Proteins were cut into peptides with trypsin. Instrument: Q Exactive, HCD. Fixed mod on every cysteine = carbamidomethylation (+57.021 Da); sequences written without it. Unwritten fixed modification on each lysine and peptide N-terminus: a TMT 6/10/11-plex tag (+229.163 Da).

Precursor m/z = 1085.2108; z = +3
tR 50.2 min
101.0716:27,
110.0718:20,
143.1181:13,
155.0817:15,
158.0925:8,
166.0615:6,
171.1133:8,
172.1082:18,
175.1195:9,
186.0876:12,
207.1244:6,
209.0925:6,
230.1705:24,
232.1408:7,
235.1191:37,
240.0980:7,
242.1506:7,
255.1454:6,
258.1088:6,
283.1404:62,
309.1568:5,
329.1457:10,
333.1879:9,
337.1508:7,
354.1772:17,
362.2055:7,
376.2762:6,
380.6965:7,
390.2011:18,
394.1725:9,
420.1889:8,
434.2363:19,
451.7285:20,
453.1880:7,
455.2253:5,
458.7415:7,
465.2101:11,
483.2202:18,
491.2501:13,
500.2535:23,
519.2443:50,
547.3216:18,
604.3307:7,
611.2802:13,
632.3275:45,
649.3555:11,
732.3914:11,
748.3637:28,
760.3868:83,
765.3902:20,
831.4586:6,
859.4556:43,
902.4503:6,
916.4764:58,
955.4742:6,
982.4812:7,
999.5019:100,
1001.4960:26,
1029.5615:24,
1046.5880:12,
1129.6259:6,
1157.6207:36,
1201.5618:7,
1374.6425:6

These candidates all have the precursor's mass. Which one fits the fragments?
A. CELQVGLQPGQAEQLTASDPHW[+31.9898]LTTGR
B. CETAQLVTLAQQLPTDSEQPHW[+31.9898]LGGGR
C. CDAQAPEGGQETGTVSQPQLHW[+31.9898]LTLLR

A
b and y ions matched to peaks: 19 for A, 4 for B and 2 for C.

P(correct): 0.90
Matched peaks: 101.07 (immonium Q); 110.07 (immonium H); 143.12 (internal GL-CO); 155.08 (internal PG); 158.09 (y1-NH3+); 171.11 (internal GL); 175.12 (y1+); 186.09 (internal GQ); 207.12 (internal PH-CO); 230.17 (whole tag); 232.14 (y2+); 235.12 (internal PH); 240.10 (internal EQ-H2O); 242.15 (internal LQ); 258.11 (internal EQ); 283.14 (internal QPG); 329.15 (internal QAE); 333.19 (y3+); 354.18 (internal PGQA); 362.21 (a1+); 390.20 (b1+); 434.24 (y4+); 451.73 (y7++); 453.19 (internal PHW[+31.9898]); 483.22 (internal PGQAE); 491.25 (a2+); 500.25 (y8++); 519.24 (b2+); 547.32 (y5+); 604.33 (a3+); 611.28 (internal PGQAEQ); 632.33 (b3+); 732.39 (a4+); 748.36 (y6-NH3+); 760.39 (b4+); 765.39 (y6+); 831.46 (a5+); 859.46 (b5+); 902.45 (y7+); 916.48 (b6+); 955.47 (y26+++); 982.48 (y8-NH3+); 999.50 (y8+); 1029.56 (b7+); 1129.63 (a8+); 1157.62 (b8+); 1201.56 (y10+)